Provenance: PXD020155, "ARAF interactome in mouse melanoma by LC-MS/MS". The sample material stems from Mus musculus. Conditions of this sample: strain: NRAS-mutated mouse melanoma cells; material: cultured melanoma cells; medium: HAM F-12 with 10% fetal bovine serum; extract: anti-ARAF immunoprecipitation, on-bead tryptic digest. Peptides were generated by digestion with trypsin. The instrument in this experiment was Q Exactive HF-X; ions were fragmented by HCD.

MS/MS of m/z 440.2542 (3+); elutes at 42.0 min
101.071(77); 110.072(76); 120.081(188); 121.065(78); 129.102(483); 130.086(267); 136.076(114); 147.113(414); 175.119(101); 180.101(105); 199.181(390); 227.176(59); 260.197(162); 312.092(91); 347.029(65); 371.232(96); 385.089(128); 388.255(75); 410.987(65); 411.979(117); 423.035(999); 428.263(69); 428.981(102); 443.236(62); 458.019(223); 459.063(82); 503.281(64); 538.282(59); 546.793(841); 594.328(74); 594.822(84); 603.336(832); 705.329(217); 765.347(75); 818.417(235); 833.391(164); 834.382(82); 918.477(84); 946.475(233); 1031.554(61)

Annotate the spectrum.
147.113 is y_1 +K | 260.197 is y_2 +L | 388.255 is y_3 +Q | 503.281 is y_4 +D | 546.793 is y_9++ | 603.336 is y_10++ +L | 227.176 is b_2 +IL | 129.102 is y_1-H2O | 130.086 is y_1-NH3 | 371.232 is y_3-NH3 | 538.282 is y_9-NH3++ | 594.328 is y_10-H2O++ | 594.822 is y_10-NH3++ | 199.181 is a_2 | 428.263 is LSRA internal | 443.236 is SRAQ internal | 101.071 is Imm-Q | 120.081 is Imm-F

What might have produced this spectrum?
ILSRAQFDQLK [secure, 99%]